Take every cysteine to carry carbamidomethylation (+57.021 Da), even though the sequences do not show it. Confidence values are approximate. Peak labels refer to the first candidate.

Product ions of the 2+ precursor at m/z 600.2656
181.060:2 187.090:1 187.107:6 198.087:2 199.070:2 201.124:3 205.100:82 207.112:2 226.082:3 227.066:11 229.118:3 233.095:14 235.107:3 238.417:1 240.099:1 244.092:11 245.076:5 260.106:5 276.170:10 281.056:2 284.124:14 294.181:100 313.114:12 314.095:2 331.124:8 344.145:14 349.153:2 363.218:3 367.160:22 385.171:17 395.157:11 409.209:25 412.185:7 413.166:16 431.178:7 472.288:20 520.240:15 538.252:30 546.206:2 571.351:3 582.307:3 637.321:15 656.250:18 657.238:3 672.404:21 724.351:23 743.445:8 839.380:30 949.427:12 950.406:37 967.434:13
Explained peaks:
294.181 y2+
409.209 y3+
538.252 y4+
637.321 y5+
724.351 y6+
839.380 y7+
967.434 y8+
233.095 b2+
276.170 y2-H2O+
520.240 y4-H2O+
949.427 y8-H2O+
950.406 y8-NH3+
205.100 a2+
187.107 internal SV
201.124 internal VE-CO
227.066 internal ED-H2O
229.118 internal VE
244.092 internal QD
245.076 internal ED
260.106 internal MQ
313.114 internal QDS-H2O
331.124 internal QDS
344.145 internal VED
431.178 internal DSVE
First choice: TMQDSVEDFK [almost certain]
Modifications: none
Chemical formula: C50H78N12O20S
Calculated mass: 1198.5176 Da
Precursor error: -0.8 ppm
Bonds covered: 7 of 9
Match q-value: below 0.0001
Protein: Keratin, type II cytoskeletal 4 (KRT4, P19013)
Location: 215-224

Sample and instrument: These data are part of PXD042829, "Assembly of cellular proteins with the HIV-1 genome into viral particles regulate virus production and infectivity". The origin of the sample is Homo sapiens. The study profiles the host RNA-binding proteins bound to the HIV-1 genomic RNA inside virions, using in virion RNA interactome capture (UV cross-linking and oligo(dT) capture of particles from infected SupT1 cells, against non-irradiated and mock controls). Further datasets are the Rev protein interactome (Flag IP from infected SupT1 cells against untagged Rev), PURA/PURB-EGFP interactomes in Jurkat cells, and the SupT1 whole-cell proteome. The digest was prepared with trypsin. Spectra from Q Exactive. These are deconvoluted peaks, so an ion of higher charge, the precursor included, can appear at its 1+ m/z.